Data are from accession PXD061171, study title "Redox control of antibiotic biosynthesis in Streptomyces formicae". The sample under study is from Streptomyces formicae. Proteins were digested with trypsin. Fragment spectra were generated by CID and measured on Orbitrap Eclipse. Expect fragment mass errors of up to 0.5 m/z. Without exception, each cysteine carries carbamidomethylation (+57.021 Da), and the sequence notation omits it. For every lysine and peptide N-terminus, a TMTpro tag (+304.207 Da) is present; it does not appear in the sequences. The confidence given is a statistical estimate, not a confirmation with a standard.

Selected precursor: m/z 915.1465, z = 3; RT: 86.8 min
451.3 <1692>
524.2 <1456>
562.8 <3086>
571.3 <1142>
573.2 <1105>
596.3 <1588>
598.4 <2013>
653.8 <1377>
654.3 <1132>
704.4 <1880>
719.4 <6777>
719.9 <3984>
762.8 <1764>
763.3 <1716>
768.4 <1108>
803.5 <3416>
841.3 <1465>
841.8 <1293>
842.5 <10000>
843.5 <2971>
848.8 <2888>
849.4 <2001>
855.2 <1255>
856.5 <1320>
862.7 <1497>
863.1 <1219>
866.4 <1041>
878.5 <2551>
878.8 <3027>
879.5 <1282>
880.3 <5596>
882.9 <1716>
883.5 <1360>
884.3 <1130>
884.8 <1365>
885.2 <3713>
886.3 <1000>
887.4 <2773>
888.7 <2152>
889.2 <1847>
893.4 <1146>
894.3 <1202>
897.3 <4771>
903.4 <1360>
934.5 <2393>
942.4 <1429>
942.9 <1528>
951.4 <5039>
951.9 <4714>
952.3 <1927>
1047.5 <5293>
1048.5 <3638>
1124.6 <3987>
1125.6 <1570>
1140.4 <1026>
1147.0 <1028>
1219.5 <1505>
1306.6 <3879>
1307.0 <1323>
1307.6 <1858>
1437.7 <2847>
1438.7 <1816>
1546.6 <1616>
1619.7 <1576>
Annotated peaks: 842.5: y4; 719.4: y10(2+); 1047.5: b7; 951.4: b16(2+); 1124.6: y7; 1306.6: b10; 1048.5: b7+i; 803.5: b5; 562.8: y7(2+); 843.5: y4+i; 848.8: y13(2+); 1437.7: y10; 934.5: b6; 598.4: y2; 704.4: b4; 1438.7: y10+i; 762.8: y11(2+); 451.3: y1; 1619.7: b13; 1125.6: y7+i; 1219.5: b9; 942.4: b16-H2O(2+); 653.8: b10(2+); 1147.0: b19(2+)
First choice: DANVVMIN[Deamidated]GSPTDPNAPFFK
Probability correct: 0.95
Mods: deamidation on N8
Formula: C111[13C]14H193N25[15N]4O37S
Share of listed intensity explained: 49%
Bond coverage: 10 of 19
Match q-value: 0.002
Source protein: L-arabinose-binding periplasmic protein AraF (KY5_6183, A0A291QHL6)
Location: 166-185
Protein's organism: Streptomyces formicae
Neutral mass: 2742.418 Da